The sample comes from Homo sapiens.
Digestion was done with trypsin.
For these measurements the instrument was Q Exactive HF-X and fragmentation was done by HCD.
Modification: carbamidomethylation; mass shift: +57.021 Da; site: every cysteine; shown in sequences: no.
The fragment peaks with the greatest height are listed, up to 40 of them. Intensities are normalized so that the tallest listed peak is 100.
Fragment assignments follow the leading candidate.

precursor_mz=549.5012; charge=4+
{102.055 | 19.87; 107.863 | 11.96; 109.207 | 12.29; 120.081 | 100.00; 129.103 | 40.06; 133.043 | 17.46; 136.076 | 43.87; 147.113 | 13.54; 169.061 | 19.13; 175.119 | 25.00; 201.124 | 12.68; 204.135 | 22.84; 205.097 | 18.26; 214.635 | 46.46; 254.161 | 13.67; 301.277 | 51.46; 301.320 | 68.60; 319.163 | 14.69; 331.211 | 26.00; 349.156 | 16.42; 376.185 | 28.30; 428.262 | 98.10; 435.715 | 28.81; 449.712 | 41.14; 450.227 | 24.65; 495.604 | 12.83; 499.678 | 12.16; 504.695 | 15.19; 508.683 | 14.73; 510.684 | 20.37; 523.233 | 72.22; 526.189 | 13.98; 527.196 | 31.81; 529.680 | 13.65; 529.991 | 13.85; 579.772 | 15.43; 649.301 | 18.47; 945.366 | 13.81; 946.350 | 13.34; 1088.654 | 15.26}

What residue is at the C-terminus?
K = lysine.

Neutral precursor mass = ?
Neutral mass: 2193.976 Da; formula: (m/z − 1.00728) × 4.

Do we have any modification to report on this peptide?
Yes, the following: oxidation on M9 and deamidation on N17.

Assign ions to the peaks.
102.055: imm. E | 129.103: y1-H2O+ | 133.043: imm. C(cam) | 136.076: imm. Y | 147.113: y1+ | 204.135: y2+ | 254.161: b2+ | 319.163: y3+ | 349.156: b9+++ | 376.185: y4+ | 449.712: b8++ | 523.233: b9++ | 579.772: b10++ | 649.301: y6+

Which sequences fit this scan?
RPHETGGYM[Oxidation]LECVCLGN[Deamidated]GK
Conf.: 95%

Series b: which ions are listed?
b2, b8, b9 and b10.

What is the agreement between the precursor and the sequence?
Using the theoretical m/z of 549.4974, one obtains an error of +6.9 ppm.